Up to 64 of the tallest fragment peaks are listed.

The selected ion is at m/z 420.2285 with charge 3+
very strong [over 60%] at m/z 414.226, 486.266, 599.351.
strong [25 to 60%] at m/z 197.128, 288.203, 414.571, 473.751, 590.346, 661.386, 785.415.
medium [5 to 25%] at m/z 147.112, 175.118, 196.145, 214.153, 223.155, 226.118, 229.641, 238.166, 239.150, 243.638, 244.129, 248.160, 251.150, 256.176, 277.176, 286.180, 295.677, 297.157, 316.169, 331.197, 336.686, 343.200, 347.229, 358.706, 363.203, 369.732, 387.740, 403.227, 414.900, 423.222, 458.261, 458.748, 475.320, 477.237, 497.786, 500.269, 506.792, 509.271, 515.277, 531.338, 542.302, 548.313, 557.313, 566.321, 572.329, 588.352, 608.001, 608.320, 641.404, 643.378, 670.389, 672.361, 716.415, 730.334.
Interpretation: QLATEQGKDIR (99%)
Formula: C52H91N17O19; Monoisotopic mass: 1257.6677 Da; Precursor mass error: -3.2 ppm; Matched intensity: 25%; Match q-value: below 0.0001; Precursor neutral mass: 1257.664 Da; Residues the ladder does not order: Q1-L2, G7-K8
Peak labels: y1 (175.118), a2 (214.153), y2 (288.203), y8^3 (316.169), y6^2 (358.706), y3 (403.227), b4 (414.226), y7^2 (423.222), y8^2 (473.751), b9-H2O^2 (477.237), y9-H2O^2 (500.269), y9^2 (509.271), y5 (588.352), y6 (716.415)
Likely interfering peptide: VRTELADKVTK, 3+, precursor 420.58. Ions: y1 (147.112), y2 (248.160), b2 (256.176), y3 (347.229), y4 (475.320), b4 (486.266), b5 (599.351), y6 (661.386), b6 (670.389), b7 (785.415)

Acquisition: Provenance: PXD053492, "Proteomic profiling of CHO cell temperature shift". Sample species: Cricetulus griseus. Experimental condition: strain: CHO-K1 (monoclonal antibody producing); material: cells; medium: SFM-II; treatment: 37 °C (no shift). Cleaved with trypsin. Measured on Orbitrap Eclipse (HCD).